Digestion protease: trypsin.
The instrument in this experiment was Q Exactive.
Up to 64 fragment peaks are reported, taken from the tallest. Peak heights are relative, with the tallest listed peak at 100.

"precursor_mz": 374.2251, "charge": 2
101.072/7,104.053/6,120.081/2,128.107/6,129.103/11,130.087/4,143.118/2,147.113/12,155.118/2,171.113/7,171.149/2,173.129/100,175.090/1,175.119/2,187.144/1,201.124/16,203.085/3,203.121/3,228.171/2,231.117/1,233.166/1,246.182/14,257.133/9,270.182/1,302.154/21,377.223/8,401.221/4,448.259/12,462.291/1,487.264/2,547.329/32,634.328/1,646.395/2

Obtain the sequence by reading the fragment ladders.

The precursor sits at m/z 374.2251 with charge 2+, so the neutral mass is 746.436 Da.

y series, C-terminal residue first, counted from water plus a proton (19.018):
y1 147.113: +128.095 = K
y2 246.182: +99.069 = V
y3 377.223: +131.041 = M
y4 448.259: +71.036 = A
y5 547.329: +99.070 = V
y6 646.395: +99.066 = V
MH+ - last y ion: 101.05 = T

Peptide match TVVAMVK; calc. mass 746.436 Da.

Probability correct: 0.99
Annotation: 147.11 y1, 246.18 y2, 377.22 y3, 448.26 y4, 547.33 y5, 646.40 y6, 201.12 b2, 129.10 y1-H2O, 130.09 y1-NH3, 228.17 y2-H2O, 173.13 a2, 143.12 internal VA-CO, 171.11 internal VA, 175.09 internal AM-CO, 203.09 internal AM, 203.12 internal MV-CO, 231.12 internal MV, 270.18 internal VVA, 302.15 internal VAM, 401.22 internal VVAM, 104.05 imm(M)